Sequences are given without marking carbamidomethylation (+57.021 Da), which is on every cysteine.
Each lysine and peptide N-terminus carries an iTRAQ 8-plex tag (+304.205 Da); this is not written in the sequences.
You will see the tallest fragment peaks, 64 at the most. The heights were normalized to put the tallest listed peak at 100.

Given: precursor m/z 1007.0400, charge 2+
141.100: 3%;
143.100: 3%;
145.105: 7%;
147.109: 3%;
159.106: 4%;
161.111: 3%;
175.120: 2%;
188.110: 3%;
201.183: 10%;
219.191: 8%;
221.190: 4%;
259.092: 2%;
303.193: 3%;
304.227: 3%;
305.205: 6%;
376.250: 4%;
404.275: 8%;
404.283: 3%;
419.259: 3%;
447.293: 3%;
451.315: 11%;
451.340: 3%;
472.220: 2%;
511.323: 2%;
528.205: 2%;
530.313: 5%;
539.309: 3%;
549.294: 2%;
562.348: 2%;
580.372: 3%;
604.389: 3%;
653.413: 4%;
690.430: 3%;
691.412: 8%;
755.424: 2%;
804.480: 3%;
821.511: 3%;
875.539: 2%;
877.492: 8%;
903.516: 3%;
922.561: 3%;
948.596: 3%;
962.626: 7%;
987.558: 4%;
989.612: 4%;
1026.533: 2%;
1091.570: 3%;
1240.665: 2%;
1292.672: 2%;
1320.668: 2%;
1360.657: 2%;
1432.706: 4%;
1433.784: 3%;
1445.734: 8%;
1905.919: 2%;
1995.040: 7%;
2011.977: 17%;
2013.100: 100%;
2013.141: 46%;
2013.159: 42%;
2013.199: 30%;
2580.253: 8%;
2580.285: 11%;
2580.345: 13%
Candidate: AYSFTLEEDTTK (confidence 90%)
Chemical formula: C76[13C]14H141N19[15N]2O30 | Calculated mass: 2012.0564 Da | Explained intensity: 7% | Cleavages seen: 6 of 11 | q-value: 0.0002 | Protein: E1 ubiquitin-activating enzyme (Ahy_A07g032472, A0A445C6Y4) | Order not shown by the fragments: S3-F4, T5-L6, E7-D9
Ions assigned:
451.315,y1
653.413,y3
1026.533,y6
1240.665,y8
376.250,b1
539.309,b2
987.558,b6
1360.657,b9
511.323,a2

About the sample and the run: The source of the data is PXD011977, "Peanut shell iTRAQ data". Sample from Arachis hypogaea. Experimental condition: run type: fraction series; material: shell; extract: high-pH reversed-phase peptide fraction; itraq channels: mixed treatment conditions. Digestion enzyme: trypsin. The peptides were measured on TripleTOF 5600.